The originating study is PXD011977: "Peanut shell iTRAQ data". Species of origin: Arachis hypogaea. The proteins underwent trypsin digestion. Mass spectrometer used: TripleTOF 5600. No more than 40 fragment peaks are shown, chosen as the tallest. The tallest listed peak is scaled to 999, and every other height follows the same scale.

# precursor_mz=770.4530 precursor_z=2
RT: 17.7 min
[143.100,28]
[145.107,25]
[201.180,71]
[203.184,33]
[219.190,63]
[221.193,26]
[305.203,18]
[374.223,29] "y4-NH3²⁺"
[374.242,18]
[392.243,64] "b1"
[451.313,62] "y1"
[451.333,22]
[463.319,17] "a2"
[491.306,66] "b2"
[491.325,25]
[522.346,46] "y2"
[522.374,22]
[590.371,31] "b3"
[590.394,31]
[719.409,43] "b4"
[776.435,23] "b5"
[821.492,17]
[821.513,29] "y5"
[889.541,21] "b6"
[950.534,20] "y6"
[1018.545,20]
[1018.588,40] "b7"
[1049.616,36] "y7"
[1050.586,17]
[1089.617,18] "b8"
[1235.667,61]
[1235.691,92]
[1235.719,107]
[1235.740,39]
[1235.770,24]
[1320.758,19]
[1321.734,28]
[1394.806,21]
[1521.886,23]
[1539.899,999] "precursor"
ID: (itraq8)-SVVEGLEAK(itraq8) (confidence 99%)
Precursor mass error: -13.9 ppm
Intensity explained: 64%
Neutral mass: 1538.891 Da